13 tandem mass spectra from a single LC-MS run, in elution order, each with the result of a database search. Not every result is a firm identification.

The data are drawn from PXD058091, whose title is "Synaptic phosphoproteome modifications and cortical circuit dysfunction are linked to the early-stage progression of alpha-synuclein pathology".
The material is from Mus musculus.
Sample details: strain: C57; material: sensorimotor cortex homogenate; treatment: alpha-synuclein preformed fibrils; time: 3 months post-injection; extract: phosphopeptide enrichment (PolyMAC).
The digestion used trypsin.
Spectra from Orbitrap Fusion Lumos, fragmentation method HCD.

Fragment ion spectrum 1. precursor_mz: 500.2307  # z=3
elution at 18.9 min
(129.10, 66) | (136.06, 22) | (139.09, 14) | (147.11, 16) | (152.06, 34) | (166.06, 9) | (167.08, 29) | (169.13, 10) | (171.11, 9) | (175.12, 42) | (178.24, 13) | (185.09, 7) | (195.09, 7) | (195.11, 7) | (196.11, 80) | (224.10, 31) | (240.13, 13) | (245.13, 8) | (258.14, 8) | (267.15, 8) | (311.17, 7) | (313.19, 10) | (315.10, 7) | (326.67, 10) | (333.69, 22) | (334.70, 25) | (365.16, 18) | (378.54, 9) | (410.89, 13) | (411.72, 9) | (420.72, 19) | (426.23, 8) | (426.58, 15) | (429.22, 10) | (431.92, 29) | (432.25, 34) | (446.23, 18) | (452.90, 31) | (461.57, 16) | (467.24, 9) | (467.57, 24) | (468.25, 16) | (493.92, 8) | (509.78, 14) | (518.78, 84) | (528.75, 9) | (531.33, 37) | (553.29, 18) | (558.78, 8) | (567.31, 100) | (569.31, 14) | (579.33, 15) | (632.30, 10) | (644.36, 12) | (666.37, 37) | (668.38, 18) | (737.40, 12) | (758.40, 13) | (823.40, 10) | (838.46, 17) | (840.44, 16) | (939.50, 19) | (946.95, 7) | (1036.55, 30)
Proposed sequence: HGTS[Phospho]PVGDHGSLVR (0.95)
Matched peaks:
  175.12 y1
  195.09 b2
  240.13 int. GSL-H2O
  258.14 int. GSL
  334.70 y6(2+)
  365.16 b4-H3PO4
  411.72 y8-H2O(2+)
  420.72 y8(2+)
  467.57 parent-H3PO4(3+)
  509.78 y10-H2O(2+)
  518.78 y10(2+)
  531.33 y5
  553.29 y11-H3PO4(2+)
  668.38 y6
  823.40 y8-NH3
  840.44 y8
  939.50 y9
  1036.55 y10

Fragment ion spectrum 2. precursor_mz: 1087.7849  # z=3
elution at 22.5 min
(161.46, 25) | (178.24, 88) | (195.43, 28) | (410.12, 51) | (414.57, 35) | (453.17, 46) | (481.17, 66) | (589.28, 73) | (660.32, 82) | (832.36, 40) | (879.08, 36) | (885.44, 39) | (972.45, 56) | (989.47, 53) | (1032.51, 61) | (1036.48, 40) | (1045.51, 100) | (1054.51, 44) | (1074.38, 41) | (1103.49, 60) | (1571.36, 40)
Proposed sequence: EGDGS[Phospho]ATTDAAPATS[Phospho]PKAEEPSKAGDAPSEEK (0.25); else EGDGSAT[Phospho]TDAAPATS[Phospho]PKAEEPSKAGDAPSEEK (0.15); else EGDGSATT[Phospho]DAAPATS[Phospho]PKAEEPSKAGDAPSEEK (0.10)
Too few site-determining ions to place the modification firmly.
Matched peaks for the first candidate:
  589.28 y5
  660.32 y6
  832.36 y8
  885.44 y17(2+)
  1054.51 y21-H3PO4(2+)
  1103.49 y21(2+)

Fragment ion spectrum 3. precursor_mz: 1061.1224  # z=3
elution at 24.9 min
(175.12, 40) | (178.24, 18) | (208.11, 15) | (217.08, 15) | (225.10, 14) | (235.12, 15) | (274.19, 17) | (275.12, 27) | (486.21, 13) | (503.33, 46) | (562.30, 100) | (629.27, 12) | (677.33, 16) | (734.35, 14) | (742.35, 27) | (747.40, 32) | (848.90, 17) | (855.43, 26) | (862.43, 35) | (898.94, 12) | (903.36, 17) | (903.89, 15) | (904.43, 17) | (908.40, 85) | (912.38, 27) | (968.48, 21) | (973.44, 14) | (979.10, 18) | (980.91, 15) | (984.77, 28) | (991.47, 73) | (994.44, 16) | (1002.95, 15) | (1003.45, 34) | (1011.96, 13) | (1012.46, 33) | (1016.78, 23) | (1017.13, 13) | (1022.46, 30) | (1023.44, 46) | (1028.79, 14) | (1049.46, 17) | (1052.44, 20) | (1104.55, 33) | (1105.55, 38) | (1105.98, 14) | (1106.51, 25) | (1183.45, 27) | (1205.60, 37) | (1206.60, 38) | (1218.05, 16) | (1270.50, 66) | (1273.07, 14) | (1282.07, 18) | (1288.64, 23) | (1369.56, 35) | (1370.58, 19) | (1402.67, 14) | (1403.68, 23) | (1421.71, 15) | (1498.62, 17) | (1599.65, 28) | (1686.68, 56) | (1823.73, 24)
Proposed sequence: [Acetyl]-ASS[Phospho]PHQQLLHHHSTEVSC[Carbamidomethyl]DSSGDSNSVR (0.75); else [Acetyl]-AS[Phospho]SPHQQLLHHHSTEVSC[Carbamidomethyl]DSSGDSNSVR (0.25)
Too few site-determining ions to place the modification firmly.
Matched peaks for the first candidate:
  175.12 y1
  225.10 int. HS
  235.12 int. PH
  274.19 y2
  275.12 int. HH
  486.21 b8(2+)
  562.30 y5
  677.33 y6
  734.35 y7
  903.36 y17-H2O(2+)
  908.40 y9
  912.38 y17(2+)
  980.91 y18(2+)
  1023.44 y10
  1105.98 y20(2+)
  1183.45 y11
  1218.05 y22-NH3(2+)
  1270.50 y12
  1282.07 y23-NH3(2+)
  1369.56 y13
  1498.62 y14
  1599.65 y15
  1686.68 y16
  1823.73 y17

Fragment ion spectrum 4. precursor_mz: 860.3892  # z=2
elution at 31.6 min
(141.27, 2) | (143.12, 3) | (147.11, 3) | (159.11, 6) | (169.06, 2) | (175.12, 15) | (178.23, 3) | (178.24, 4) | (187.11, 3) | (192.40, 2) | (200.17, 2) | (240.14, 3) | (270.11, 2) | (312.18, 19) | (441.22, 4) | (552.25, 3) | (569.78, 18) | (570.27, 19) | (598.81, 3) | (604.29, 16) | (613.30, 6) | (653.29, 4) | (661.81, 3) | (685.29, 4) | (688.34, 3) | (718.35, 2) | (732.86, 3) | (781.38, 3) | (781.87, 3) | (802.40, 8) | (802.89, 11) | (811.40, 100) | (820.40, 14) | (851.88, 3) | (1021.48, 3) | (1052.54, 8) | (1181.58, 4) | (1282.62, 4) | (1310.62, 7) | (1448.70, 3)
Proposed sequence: SVLDS[Phospho]PSRLDEEHR (0.98)
Matched peaks:
  159.11 a2
  175.12 y1
  187.11 b2
  312.18 y2
  441.22 y3
  552.25 y4-H2O
  569.78 y9(2+)
  604.29 y10-H3PO4(2+)
  653.29 y10(2+)
  661.81 y11-H3PO4(2+)
  685.29 y5
  718.35 y12-H3PO4(2+)
  811.40 parent-H3PO4(2+)
  851.88 parent-NH3(2+)
  1052.54 b10-H3PO4
  1181.58 b11-H3PO4
  1310.62 b12-H3PO4

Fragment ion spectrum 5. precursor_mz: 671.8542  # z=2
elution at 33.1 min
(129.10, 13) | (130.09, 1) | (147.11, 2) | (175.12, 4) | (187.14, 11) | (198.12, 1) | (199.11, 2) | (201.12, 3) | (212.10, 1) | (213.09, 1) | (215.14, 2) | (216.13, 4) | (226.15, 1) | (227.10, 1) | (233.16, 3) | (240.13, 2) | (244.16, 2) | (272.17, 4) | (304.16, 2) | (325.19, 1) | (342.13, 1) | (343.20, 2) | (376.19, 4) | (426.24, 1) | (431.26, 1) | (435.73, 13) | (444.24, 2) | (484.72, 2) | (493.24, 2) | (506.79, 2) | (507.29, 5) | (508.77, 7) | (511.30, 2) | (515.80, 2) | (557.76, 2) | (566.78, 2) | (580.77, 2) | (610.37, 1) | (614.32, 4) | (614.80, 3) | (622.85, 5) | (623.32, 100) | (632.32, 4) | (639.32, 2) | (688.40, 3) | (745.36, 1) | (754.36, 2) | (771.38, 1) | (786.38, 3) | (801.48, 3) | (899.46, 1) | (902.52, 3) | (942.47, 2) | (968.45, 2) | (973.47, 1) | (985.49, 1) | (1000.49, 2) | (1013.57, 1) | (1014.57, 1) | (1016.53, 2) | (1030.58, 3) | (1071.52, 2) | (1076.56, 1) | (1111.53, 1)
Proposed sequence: TIQTLGSLSKS[Phospho]K (0.75); else TIQTLGSLS[Phospho]KSK (0.10); else TIQTLGS[Phospho]LSKSK (0.10)
Too few site-determining ions to place the modification firmly.
Matched peaks for the first candidate:
  129.10 y1-H2O
  130.09 y1-NH3
  147.11 y1
  187.14 a2
  215.14 b2
  216.13 y2-H3PO4
  325.19 b3-H2O
  343.20 b3
  426.24 b4-H2O
  431.26 y4-H3PO4
  444.24 b4
  506.79 b10-NH3(2+)
  515.80 y10-H3PO4(2+)
  688.40 y7-H3PO4
  786.38 y7
  801.48 y8-H3PO4
  899.46 y8
  902.52 y9-H3PO4
  1030.58 y10-H3PO4
  1111.53 y10-NH3

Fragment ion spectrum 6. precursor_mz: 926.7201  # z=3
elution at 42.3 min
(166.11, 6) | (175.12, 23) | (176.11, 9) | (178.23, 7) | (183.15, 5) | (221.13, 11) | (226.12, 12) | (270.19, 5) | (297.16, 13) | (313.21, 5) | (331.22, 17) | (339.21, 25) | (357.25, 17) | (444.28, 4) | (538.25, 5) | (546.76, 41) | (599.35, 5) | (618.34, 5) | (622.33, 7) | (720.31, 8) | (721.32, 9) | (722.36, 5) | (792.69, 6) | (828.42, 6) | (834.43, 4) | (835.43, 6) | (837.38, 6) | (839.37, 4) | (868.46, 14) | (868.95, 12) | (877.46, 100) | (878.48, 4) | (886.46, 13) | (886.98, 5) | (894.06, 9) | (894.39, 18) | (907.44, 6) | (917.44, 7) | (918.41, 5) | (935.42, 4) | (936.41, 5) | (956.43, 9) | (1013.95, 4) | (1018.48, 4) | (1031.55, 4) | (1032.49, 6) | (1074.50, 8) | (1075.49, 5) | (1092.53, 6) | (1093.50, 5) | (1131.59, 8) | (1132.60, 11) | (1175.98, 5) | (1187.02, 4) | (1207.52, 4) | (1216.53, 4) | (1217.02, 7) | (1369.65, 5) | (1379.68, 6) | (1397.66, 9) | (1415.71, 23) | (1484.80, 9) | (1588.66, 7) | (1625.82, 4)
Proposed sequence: FTGS[Phospho]FDDDAEIHRDPYGEEADRR (0.60); else FT[Phospho]GSFDDDAEIHRDPYGEEADRR (0.30)
Too few site-determining ions to place the modification firmly.
Matched peaks for the first candidate:
  166.11 y2(2+)
  175.12 y1
  221.13 a2
  313.21 y2-H2O
  331.22 y2
  546.76 y9(2+)
  894.06 parent-H3PO4(3+)
  894.39 parent-H3PO4(3+)+i
  907.44 y15(2+)
  956.43 y16-NH3(2+)
  1013.95 y17-NH3(2+)
  1074.50 y9-H2O
  1075.49 y9-NH3
  1207.52 y10
  1216.53 y21-H3PO4(2+)
  1217.02 y21-H3PO4(2+)+i
  1588.66 b14-H3PO4

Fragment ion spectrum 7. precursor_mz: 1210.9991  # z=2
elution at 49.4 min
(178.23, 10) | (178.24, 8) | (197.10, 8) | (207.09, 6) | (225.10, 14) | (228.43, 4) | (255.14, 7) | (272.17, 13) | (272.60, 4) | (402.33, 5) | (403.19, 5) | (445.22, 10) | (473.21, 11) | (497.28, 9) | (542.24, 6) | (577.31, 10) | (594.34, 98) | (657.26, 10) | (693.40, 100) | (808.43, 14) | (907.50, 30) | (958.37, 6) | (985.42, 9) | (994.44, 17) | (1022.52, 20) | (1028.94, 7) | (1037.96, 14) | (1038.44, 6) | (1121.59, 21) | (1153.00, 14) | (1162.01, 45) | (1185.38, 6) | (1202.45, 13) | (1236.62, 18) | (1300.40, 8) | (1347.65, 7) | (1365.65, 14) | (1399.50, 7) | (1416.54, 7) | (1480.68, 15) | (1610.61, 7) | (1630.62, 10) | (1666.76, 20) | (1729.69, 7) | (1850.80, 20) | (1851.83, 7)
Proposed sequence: TFSHS[Phospho]DGEDEDVDVDVPGPAPR (0.99)
Matched peaks:
  197.10 int. SH-CO
  207.09 int. SH-H2O
  225.10 int. SH
  255.14 y2-NH3
  272.17 y2
  445.22 a4
  473.21 b4
  497.28 y5
  542.24 b5-H3PO4
  577.31 y6-NH3
  594.34 y6
  657.26 b6-H3PO4
  693.40 y7
  808.43 y8
  907.50 y9
  994.44 y19-H3PO4(2+)
  1022.52 y10
  1037.96 y20-H3PO4(2+)
  1121.59 y11
  1162.01 parent-H3PO4(2+)
  1185.38 b10
  1236.62 y12
  1300.40 b11
  1347.65 y13-H2O
  1365.65 y13
  1480.68 y14
  1630.62 b15-H3PO4
  1666.76 y16
  1729.69 b16-H3PO4
  1850.80 y18-H3PO4

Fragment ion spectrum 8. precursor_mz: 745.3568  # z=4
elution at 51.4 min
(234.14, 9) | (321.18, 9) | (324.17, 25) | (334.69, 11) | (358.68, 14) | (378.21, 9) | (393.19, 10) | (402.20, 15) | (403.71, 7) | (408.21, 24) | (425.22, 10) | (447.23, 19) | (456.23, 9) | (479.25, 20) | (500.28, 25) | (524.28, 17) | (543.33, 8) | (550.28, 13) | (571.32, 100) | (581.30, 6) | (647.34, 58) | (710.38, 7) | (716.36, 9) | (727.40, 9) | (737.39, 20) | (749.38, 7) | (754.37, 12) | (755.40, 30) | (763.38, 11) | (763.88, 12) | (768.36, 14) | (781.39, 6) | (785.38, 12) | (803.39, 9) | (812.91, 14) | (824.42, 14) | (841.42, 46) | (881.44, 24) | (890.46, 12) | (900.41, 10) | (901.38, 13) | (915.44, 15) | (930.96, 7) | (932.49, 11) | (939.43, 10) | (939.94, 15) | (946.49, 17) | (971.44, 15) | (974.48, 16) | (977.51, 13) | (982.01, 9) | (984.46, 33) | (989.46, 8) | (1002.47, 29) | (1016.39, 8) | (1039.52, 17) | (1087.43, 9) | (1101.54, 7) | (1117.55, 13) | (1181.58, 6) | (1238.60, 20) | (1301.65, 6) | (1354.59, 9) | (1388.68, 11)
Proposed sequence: RLTEAPSC[Carbamidomethyl]SVSISHVGPIADSS[Phospho]PAASSSK (0.95)
Matched peaks:
  234.14 y2
  321.18 y3
  324.17 y7(2+)
  334.69 b6(2+)
  358.68 y8-H3PO4(2+)
  378.21 b7(2+)
  402.20 y9-H3PO4(2+)
  408.21 y4
  425.22 int. SISH
  479.25 y5
  500.28 b4
  543.33 a5
  550.28 y6
  571.32 b5
  647.34 y7
  716.36 y8-H3PO4
  737.39 b7-H2O
  754.37 b14-H2O(2+)
  755.40 b7
  763.38 b14(2+)
  763.88 b14(2+)+i
  803.39 y9-H3PO4
  812.91 b15(2+)
  841.42 b16(2+)
  881.44 b17-NH3(2+)
  890.46 y19-H3PO4(2+)
  915.44 b8
  939.43 y19(2+)
  939.94 y19(2+)+i
  946.49 b18(2+)
  982.01 b19(2+)
  984.46 b9-H2O
  989.46 y11-H3PO4
  1002.47 b9
  1016.39 y10
  1039.52 b20(2+)
  1087.43 y11
  1101.54 b10
  1117.55 b22-H3PO4(2+)
  1301.65 b12
  1354.59 y14
  1388.68 b13

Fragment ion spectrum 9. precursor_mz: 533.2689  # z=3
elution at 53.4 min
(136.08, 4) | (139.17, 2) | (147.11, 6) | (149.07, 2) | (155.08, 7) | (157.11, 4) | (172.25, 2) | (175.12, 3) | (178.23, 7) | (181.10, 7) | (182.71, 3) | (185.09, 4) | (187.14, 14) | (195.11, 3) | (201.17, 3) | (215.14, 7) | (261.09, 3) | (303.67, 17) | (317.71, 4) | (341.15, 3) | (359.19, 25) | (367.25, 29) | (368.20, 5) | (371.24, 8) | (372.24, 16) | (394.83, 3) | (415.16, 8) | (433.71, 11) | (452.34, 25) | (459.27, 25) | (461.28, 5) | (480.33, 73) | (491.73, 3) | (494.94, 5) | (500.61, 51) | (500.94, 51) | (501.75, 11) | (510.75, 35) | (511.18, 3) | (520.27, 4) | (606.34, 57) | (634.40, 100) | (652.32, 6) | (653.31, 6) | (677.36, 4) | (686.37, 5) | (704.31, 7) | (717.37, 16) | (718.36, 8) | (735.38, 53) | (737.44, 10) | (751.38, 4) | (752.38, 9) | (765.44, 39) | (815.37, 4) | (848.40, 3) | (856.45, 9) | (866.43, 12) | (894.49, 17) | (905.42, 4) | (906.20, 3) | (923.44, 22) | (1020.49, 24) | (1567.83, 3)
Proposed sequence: RPIIPGMEFSRS[Phospho]K (0.85); else RPIIPGMEFS[Phospho]RSK (0.10)
Too few site-determining ions to place the modification firmly.
Matched peaks for the first candidate:
  147.11 y1
  155.08 int. PG
  175.12 b3-H2O(2+)
  303.67 y5-H3PO4(2+)
  317.71 b6(2+)
  367.25 b3
  415.16 int. PGME
  433.71 y7-H3PO4(2+)
  452.34 a4
  459.27 y4-H3PO4
  480.33 b4
  500.61 parent-H3PO4(3+)
  500.94 parent-H3PO4(3+)+i
  510.75 y9-H3PO4(2+)
  606.34 y5-H3PO4
  634.40 b6
  677.36 b12-H3PO4(2+)
  704.31 y5
  735.38 y6-H3PO4
  765.44 b7
  894.49 b8
  923.44 y8-H3PO4
  1020.49 y9-H3PO4

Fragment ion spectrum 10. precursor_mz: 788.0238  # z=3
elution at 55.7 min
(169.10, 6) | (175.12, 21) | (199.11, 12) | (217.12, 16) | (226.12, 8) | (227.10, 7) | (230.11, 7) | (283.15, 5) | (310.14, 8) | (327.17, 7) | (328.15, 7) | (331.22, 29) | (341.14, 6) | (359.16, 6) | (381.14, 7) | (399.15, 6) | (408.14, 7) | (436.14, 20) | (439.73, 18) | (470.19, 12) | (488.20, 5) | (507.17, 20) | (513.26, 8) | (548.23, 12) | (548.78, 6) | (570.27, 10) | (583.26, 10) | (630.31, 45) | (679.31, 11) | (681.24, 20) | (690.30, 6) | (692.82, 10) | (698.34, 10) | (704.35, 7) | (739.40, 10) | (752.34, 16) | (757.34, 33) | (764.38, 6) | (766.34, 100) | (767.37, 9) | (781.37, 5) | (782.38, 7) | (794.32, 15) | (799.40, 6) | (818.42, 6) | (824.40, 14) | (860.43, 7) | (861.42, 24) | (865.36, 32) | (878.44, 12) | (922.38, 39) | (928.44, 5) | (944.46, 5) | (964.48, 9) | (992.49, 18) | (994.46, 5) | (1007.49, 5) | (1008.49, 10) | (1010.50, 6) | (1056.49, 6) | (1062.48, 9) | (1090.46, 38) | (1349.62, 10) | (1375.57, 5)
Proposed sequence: RGS[Phospho]GQDLAGPAPETLEQTEGATP (0.90)
Matched peaks:
  199.11 y2-H2O
  217.12 y2
  226.12 int. AGP
  230.11 int. GAT
  283.15 b3-H3PO4
  310.14 int. PET-H2O
  327.17 y4-H2O
  328.15 int. PET
  341.14 int. EQT-H2O
  359.16 int. EQT
  488.20 int. EQTE
  570.27 int. PETLE
  583.26 b6-H3PO4
  681.24 b6
  698.34 int. PETLEQ
  757.34 b15-NH3(2+)
  767.37 b8-H3PO4
  794.32 b7
  824.40 b9-H3PO4
  865.36 b8
  922.38 b9
  928.44 y9-NH3
  992.49 b11-H3PO4
  1090.46 b11

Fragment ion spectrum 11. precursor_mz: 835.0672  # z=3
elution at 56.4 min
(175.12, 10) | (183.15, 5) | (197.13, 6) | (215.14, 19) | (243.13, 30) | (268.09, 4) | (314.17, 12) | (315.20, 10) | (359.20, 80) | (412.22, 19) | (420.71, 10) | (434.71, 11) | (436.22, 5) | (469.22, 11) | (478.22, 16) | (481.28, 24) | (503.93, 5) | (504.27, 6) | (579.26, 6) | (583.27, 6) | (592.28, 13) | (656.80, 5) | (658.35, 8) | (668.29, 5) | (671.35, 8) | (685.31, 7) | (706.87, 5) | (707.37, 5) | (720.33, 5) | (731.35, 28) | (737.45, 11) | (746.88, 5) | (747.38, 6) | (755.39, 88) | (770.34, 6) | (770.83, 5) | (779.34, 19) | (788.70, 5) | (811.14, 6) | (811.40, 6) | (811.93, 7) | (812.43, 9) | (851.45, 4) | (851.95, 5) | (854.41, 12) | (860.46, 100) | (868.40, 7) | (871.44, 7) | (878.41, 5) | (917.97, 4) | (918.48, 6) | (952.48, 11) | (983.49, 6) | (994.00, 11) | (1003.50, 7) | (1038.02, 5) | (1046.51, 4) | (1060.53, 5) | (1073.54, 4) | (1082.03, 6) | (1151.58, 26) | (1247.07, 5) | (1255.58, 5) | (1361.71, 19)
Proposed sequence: LEASTS[Phospho]DPLPAGGGSVLPGSRDPSR (0.85); else LEAS[Phospho]TSDPLPAGGGSVLPGSRDPSR (0.05)
Too few site-determining ions to place the modification firmly.
Matched peaks for the first candidate:
  175.12 y1
  215.14 a2
  243.13 b2
  314.17 b3
  359.20 y3
  436.22 y8(2+)
  671.35 y14(2+)
  706.87 y15(2+)
  707.37 y15(2+)+i
  746.88 y16-NH3(2+)
  747.38 y16-NH3(2+)+i
  755.39 y16(2+)
  811.93 y17(2+)
  812.43 y17(2+)+i
  851.45 y18-H2O(2+)
  851.95 y18-NH3(2+)
  854.41 y8-NH3
  860.46 y18(2+)
  871.44 y8
  917.97 y19(2+)
  918.48 y19(2+)+i
  952.48 y20-H3PO4(2+)

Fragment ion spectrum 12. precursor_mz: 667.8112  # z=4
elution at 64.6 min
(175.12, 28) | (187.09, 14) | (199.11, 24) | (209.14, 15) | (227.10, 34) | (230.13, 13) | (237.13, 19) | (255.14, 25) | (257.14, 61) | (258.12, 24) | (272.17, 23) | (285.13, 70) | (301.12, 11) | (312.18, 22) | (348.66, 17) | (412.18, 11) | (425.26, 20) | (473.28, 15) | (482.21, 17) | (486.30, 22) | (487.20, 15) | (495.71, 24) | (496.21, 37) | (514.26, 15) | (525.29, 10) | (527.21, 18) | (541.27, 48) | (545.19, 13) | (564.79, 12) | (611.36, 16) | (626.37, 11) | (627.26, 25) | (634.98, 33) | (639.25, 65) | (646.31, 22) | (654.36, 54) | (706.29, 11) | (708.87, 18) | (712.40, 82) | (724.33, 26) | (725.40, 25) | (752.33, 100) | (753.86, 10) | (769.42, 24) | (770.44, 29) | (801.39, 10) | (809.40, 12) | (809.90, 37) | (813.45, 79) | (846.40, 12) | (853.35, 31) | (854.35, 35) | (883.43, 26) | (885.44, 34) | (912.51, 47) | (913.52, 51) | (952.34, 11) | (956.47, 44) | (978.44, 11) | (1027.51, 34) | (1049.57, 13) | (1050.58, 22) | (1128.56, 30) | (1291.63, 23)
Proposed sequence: RVS[Phospho]TDLPEGQDVYTAAC[Carbamidomethyl]NSVIHR (0.80); else RVST[Phospho]DLPEGQDVYTAAC[Carbamidomethyl]NSVIHR (0.20)
Too few site-determining ions to place the modification firmly.
Matched peaks for the first candidate:
  175.12 y1
  301.12 int. GQD
  312.18 y2
  412.18 int. PEGQ
  425.26 y3
  514.26 y9(2+)
  527.21 int. PEGQD
  541.27 b5-H3PO4
  564.79 y10(2+)
  611.36 y5
  639.25 b5
  646.31 y11(2+)
  654.36 b6-H3PO4
  725.40 y6
  752.33 b6
  885.44 y7
  956.47 y8
  978.44 b8
  1027.51 y9
  1128.56 y10
  1291.63 y11

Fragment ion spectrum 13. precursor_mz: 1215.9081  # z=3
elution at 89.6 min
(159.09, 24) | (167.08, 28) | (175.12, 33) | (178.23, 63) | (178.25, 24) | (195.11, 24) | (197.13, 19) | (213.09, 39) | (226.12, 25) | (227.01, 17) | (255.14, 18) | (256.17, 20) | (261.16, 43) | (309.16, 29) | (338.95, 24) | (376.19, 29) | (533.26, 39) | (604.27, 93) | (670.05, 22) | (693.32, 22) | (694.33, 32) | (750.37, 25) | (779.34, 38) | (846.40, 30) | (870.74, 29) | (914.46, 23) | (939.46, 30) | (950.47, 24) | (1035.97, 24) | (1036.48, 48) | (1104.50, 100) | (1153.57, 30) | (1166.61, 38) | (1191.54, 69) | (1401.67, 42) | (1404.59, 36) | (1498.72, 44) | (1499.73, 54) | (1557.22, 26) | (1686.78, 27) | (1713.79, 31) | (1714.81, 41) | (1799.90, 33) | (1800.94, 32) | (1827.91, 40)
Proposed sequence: LAALKDEPQT[Phospho]VPDVPSFGDSPPLSPIDMDTQER (0.60); else LAALKDEPQTVPDVPSFGDS[Phospho]PPLSPIDMDTQER (0.20); else LAALKDEPQTVPDVPS[Phospho]FGDSPPLSPIDMDTQER (0.10)
Too few site-determining ions to place the modification firmly.
Matched peaks for the first candidate:
  175.12 y1
  256.17 b3
  533.26 y4
  779.34 y6
  1035.97 y19-H2O(2+)
  1036.48 y19-NH3(2+)
  1104.50 y9
  1191.54 y10
  1401.67 y12
  1498.72 y13
  1499.73 y13+i
  1557.22 b29(2+)
  1686.78 y30-H2O(2+)